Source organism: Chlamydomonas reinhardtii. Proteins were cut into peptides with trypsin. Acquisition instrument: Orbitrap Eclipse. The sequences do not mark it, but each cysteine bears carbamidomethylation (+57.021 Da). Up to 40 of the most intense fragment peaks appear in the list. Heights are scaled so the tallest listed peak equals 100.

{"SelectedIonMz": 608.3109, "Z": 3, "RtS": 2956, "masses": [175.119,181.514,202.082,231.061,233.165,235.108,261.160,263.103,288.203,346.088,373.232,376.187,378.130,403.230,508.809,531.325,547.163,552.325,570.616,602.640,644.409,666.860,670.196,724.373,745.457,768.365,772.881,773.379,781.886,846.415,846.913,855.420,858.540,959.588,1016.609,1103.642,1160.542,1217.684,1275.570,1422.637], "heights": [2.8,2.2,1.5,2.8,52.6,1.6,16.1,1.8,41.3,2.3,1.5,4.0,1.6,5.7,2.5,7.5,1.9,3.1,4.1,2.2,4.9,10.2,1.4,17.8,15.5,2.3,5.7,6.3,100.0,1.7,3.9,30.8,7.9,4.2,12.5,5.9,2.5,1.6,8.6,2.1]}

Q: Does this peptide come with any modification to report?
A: None to report.

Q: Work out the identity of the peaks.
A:
y1	175.119
int(NS)	202.082
int(DD)	231.061
a2	233.165
int(FD-CO)	235.108
b2	261.160
int(FD)	263.103
y2	288.203
int(DDD)	346.088
y6++	373.232
b3	376.187
int(FDD)	378.130
y3	403.230
y9++	508.809
y4	531.325
y10++	552.325
y15+++	570.616
prec-NH3+++	602.640
y5	644.409
y12++	666.860
y13++	724.373
y6	745.457
b14++	768.365
y14-H2O++	772.881
y14-NH3++	773.379
y14++	781.886
y15-H2O++	846.415
y15-NH3++	846.913
y15++	855.420
y7	858.540
y8	959.588
y9	1016.609
y10	1103.642
y11	1217.684
b12-NH3	1275.570

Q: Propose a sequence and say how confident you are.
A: {"LFDDDNSGTITIKDLR": "very strong"}